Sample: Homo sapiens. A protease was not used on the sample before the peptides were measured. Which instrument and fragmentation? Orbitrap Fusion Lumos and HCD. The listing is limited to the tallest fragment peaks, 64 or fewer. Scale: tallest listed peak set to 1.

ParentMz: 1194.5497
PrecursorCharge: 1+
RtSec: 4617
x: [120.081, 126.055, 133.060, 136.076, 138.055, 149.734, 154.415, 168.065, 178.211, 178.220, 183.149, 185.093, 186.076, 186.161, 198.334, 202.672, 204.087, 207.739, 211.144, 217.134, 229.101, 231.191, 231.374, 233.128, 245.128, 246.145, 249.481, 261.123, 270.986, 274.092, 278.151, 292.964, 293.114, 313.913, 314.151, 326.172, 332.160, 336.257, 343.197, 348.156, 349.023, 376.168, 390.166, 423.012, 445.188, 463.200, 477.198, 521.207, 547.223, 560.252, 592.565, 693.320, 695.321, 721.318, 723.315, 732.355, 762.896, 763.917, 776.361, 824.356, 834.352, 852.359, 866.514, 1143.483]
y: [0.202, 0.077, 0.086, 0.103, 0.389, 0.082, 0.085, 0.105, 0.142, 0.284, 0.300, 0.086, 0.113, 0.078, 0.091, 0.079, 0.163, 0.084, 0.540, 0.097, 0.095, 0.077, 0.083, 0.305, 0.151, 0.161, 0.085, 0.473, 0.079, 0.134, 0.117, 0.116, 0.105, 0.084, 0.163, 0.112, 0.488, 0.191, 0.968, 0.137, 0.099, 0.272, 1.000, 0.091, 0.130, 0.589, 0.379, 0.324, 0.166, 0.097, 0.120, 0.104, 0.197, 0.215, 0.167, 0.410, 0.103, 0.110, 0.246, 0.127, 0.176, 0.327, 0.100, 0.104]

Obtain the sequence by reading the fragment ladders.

Precursor record: m/z 1194.5497 | charge 1+ | neutral mass 1193.542 Da.

We read the y series from the C-terminus, starting from water plus a proton (19.018):
y1 133.060: +114.042 = N
y2 246.145: +113.085 = L/I
y3 343.197: +97.052 = P
y? 732.355: +389.158 = a stretch that the mass alone does not identify
Gap between the last y ion and the whole peptide (MH+): 462.19 = a stretch that the mass alone does not identify

b ladder as read from the N-terminus, with a proton (1.007) as the base:
b2 229.101: +228.094 = a gap, perhaps D + L/I, or E + V, or M + P, or N + N
b3 376.168: +147.067 = F
b4 463.200: +87.032 = S
b5 560.252: +97.052 = P
b6 723.315: +163.063 = Y
b7 852.359: +129.044 = E
Delta (MH+ - H2O - last b): 324.18 = a stretch that the mass alone does not identify

So far the sequence reads <gap 228.094>FSPYEPLN, with masses in place of the unread parts. Each L may be isoleucine.

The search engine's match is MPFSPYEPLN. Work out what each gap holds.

228.094 Da is MP, whose residues add up to 228.093.
Whole peptide: calculated 1193.543 Da, measured 1193.542.

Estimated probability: 0.99
Peak assignments: 120.081 F immonium, 133.060 y1, 136.076 Y immonium, 229.101 b2, 246.145 y2, 314.151 internal-PFS-H2O, 332.160 internal-PFS, 343.197 y3, 348.156 internal-SPY, 376.168 b3, 390.166 internal-PYE, 463.200 b4, 477.198 internal-SPYE, 560.252 b5, 695.321 a6, 721.318 internal-PFSPYE, 723.315 b6, 732.355 y6, 834.352 b7-H2O, 852.359 b7